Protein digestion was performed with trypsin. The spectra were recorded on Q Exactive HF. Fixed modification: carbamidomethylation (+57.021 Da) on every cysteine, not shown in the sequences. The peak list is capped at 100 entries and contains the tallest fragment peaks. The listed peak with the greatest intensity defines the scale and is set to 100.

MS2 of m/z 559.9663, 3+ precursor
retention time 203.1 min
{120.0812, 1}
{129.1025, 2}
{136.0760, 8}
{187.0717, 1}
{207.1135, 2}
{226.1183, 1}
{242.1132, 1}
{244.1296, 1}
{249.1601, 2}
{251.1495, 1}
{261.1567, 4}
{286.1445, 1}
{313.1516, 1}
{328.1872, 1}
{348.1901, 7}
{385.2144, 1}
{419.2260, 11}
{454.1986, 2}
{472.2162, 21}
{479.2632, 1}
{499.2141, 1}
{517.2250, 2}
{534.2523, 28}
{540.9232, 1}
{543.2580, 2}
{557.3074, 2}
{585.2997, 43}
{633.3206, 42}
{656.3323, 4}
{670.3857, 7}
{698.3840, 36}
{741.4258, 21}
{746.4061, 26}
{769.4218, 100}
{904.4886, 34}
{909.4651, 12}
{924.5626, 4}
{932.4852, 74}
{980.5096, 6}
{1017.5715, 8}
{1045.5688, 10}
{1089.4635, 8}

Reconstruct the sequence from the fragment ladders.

The 3+ precursor at m/z 559.9663 corresponds to a neutral mass of 1676.877 Da.

From a start of water plus a proton (19.018), the y ions read from the C-terminal end:
y2 261.1567: +242.1389 = a mass that would fit E + L/I, or K + N
y3 348.1901: +87.0334 = S
y4 419.2260: +71.0359 = A
y5 534.2523: +115.0263 = D
y6 633.3206: +99.0683 = V
y7 746.4061: +113.0855 = L/I
y8 909.4651: +163.0590 = Y
y9 980.5096: +71.0445 = A
Difference between MH+ and the last y ion: 697.37 = a gap (residues unknown)

The b-ion series, read from the N-terminus, with a start of 1.007 (one proton):
b ion 472.2162: +471.2089 = a gap (residues unknown)
b ion 585.2997: +113.0835 = L/I
b ion 698.3840: +113.0843 = L/I
b ion 769.4218: +71.0378 = A
b ion 932.4852: +163.0634 = Y
b ion 1045.5688: +113.0836 = L/I

These singly charged ions give only part of the sequence: (471.2089 Da)LLAYLVDAS(242.1389 Da). L is written for L/I.

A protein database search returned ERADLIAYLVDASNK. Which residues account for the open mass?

ERAD weighs 471.208, for the gap of 471.2089.
NK weighs 242.138, for the gap of 242.1389.
Whole peptide: calculated 1676.873 Da, measured 1676.877.

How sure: almost certain, 99%
Ion assignments: [(769.4218, "b(7)"), (932.4852, "b(8)"), (585.2997, "b(5)"), (633.3206, "y(6)"), (698.3840, "b(6)"), (904.4886, "a(8)"), (534.2523, "y(5)"), (746.4061, "y(7)"), (472.2162, "b(4)"), (741.4258, "a(7)"), (909.4651, "y(8)"), (419.2260, "y(4)"), (1045.5688, "b(9)"), (136.0760, "imm. Y"), (1017.5715, "a(9)"), (670.3857, "a(6)"), (348.1901, "y(3)"), (980.5096, "y(9)"), (261.1567, "y(2)"), (557.3074, "a(5)"), (129.1025, "y(1)-H2O"), (517.2250, "y(5)-NH3"), (244.1296, "y(2)-NH3"), (328.1872, "LVD internal"), (187.0717, "AD internal"), (385.2144, "b(7)++")]